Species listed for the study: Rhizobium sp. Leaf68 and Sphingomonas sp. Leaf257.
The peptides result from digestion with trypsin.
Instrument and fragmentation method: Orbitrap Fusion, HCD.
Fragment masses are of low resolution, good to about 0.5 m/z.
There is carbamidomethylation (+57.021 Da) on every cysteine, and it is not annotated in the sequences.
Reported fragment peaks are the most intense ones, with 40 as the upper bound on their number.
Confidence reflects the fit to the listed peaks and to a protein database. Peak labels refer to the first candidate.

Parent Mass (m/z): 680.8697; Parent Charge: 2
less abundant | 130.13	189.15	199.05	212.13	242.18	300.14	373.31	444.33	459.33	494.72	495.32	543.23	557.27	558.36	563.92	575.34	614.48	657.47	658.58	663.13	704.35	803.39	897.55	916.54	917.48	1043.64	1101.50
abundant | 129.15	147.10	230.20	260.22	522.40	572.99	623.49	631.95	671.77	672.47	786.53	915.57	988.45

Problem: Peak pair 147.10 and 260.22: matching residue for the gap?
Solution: The gap equals 113.12 and corresponds to leucine or isoleucine (L/I), which has a residue mass of 113.08.

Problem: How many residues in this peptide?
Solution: A total of 12 residues.

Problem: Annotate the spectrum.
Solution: {"147.10": "y1", "260.22": "y2", "373.31": "y3", "444.33": "y4", "558.36": "y5", "657.47": "y6", "786.53": "y7", "915.57": "y8", "1043.64": "y9", "522.40": "y9^2", "572.99": "y10^2", "623.49": "y11^2", "575.34": "b5", "704.35": "b6", "803.39": "b7", "917.48": "b8", "459.33": "b8^2", "988.45": "b9", "494.72": "b9^2", "1101.50": "b10", "129.15": "y1-H2O", "242.18": "y2-H2O", "897.55": "y8-H2O", "563.92": "y10-H2O^2", "614.48": "y11-H2O^2", "199.05": "b2-H2O", "300.14": "b3-H2O", "557.27": "b5-H2O", "189.15": "a2", "671.77": "parent-H2O^2", "658.58": "y6 isotope", "916.54": "y8 isotope"}

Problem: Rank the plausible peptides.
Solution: DTTKEEVNAILK
ID confidence: 0.99

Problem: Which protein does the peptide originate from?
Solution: Type I glyceraldehyde-3-phosphate dehydrogenase (gap, A0ABU5LNN3, Sphingomonas sanguinis), residues 252 to 263; it is shared, with other genes numbering 1.